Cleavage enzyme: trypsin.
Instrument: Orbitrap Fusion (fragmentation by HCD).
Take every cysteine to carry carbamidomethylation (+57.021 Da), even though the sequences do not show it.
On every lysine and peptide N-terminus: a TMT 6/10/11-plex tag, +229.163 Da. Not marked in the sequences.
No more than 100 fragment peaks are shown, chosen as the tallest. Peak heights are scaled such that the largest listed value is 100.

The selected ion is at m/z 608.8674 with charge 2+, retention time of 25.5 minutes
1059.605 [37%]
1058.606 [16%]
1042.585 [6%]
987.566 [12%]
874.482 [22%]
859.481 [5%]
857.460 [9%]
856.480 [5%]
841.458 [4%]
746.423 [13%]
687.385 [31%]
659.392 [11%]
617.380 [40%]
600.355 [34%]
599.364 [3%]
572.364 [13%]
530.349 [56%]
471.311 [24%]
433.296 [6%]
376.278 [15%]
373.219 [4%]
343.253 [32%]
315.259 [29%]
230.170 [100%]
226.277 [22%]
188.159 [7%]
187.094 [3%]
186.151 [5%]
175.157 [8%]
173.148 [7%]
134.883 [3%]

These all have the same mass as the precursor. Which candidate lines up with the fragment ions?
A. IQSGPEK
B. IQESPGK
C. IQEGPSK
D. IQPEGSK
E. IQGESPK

Best fit: B
Match counts for b and y ions: 7 for A, 11 for B, 8 for C, 6 for D and 6 for E.

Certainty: almost certain
What each peak is: 376.278 is y1 +K, 433.296 is y2 +G, 530.349 is y3 +P, 617.380 is y4 +S, 746.423 is y5 +E, 874.482 is y6 +Q, 343.253 is b1 +I, 471.311 is b2 +Q, 600.355 is b3 +E, 687.385 is b4 +S, 841.458 is b6 +PG, 599.364 is y4-18, 857.460 is y6-17, 315.259 is a1, 572.364 is a3, 659.392 is a4, 230.170 is whole tag